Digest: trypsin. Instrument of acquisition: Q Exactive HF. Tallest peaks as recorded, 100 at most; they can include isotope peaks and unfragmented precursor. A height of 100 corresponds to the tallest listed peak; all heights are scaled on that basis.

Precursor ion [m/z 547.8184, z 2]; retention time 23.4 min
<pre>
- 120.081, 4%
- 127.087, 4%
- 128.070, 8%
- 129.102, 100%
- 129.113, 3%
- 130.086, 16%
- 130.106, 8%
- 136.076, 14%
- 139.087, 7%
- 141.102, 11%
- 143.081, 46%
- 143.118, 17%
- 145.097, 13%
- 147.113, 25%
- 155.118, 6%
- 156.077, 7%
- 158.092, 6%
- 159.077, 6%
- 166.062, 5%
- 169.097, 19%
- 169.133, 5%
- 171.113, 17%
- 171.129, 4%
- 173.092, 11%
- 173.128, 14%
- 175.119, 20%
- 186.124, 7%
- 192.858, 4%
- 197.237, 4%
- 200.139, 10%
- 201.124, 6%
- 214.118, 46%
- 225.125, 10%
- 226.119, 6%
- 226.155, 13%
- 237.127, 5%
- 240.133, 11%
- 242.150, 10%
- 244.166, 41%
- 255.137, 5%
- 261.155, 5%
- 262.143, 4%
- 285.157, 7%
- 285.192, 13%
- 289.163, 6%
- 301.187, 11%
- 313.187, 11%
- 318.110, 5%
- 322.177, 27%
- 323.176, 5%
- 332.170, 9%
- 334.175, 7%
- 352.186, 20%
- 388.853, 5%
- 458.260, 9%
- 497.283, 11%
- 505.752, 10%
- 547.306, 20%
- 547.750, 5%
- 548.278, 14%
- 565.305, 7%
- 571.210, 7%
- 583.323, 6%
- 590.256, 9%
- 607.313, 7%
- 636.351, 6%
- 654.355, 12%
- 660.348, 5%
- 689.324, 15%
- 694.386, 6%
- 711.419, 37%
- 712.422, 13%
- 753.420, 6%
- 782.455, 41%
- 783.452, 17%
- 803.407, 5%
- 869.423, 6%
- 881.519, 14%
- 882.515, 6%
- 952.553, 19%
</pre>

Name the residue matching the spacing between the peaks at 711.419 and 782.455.
The gap is 71.036, which matches alanine (A), residue mass 71.037.

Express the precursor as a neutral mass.
Neutral mass: 1093.622 Da; formula: (m/z − 1.00728) × 2.

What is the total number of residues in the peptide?
A total of 11 residues.

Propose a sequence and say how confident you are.
AAAVAPRPVDK (0.99)

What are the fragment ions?
147.113 = y1, 262.143 = y2, 458.260 = y4, 711.419 = y6, 782.455 = y7, 881.519 = y8, 952.553 = y9, 143.081 = b2, 214.118 = b3, 313.187 = b4, 129.102 = y1-18, 130.086 = y1-17, 694.386 = y6-17, 186.124 = a3, 285.192 = a4, 242.150 = int(AAV), 565.305 = int(PRPVD), 129.113 = imm R, 130.106 = y1-18 isotope, 712.422 = y6 isotope, 783.452 = y7 isotope, 882.515 = y8 isotope

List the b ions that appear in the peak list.
b2, b3 and b4.